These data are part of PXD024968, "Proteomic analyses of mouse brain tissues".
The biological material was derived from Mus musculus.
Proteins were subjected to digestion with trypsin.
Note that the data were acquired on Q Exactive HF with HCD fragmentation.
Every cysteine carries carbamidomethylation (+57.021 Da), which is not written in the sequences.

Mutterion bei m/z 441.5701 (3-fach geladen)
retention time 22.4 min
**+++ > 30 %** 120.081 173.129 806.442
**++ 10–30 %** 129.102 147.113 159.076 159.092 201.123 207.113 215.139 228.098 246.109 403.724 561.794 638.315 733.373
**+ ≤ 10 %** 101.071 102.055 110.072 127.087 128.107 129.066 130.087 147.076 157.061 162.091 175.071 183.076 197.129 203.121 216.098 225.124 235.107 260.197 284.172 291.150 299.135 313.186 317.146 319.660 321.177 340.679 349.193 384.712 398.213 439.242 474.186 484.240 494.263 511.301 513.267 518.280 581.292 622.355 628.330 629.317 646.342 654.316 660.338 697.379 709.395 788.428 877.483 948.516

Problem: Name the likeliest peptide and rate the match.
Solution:
1) SISSAAPSKEAFK - secure

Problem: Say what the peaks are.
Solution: 147.113 -> y1 | 494.263 -> y4 | 622.355 -> y5 | 709.395 -> y6 | 806.442 -> y7 | 403.724 -> y7++ | 877.483 -> y8 | 439.242 -> y8++ | 948.516 -> y9 | 518.280 -> y10++ | 561.794 -> y11++ | 201.123 -> b2 | 129.102 -> y1-H2O | 130.087 -> y1-NH3 | 788.428 -> y7-H2O | 173.129 -> a2 | 147.076 -> internal SS-CO | 157.061 -> internal SS-H2O | 159.076 -> internal SA | 175.071 -> internal SS | 228.098 -> internal SSA-H2O | 246.109 -> internal SSA | 313.186 -> internal PSK | 317.146 -> internal SSAA | 513.267 -> internal PSKEA | 660.338 -> internal PSKEAF | 102.055 -> Imm-E | 120.081 -> Imm-F
Further peaks fit a co-eluting peptide: ELGPYSSK, charge 2, m/z 440.72; its peaks: 321.177 -> y3 | 484.240 -> y4 | 581.292 -> y5 | 638.315 -> y6